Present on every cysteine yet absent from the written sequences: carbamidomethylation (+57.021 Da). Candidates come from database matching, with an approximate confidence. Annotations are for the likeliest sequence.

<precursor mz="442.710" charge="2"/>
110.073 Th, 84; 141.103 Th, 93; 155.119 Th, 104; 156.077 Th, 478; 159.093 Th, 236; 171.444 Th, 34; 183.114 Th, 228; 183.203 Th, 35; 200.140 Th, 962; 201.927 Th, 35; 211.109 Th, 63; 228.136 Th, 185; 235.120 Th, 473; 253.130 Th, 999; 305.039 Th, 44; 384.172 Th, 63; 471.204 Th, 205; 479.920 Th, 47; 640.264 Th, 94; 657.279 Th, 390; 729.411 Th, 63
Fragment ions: 156.077 is y1+ | 253.130 is y2+ | 384.172 is y3+ | 471.204 is y4+ | 657.279 is y5+ | 228.136 is b2+ | 235.120 is y2-H2O+ | 211.109 is b2-NH3+ | 200.140 is a2+ | 110.073 is imm(H) | 159.093 is imm(W)
Top hit: NLWSMPH, secure
Modified residues: none; Chemical formula: C40H57N11O10S; Cleavages seen: 5 of 6; Taxon: Homo sapiens; Measured neutral mass: 883.405 Da; Order taken from the database: N1-L2

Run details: Species sampled: Homo sapiens. The experiment used HCD for fragmentation.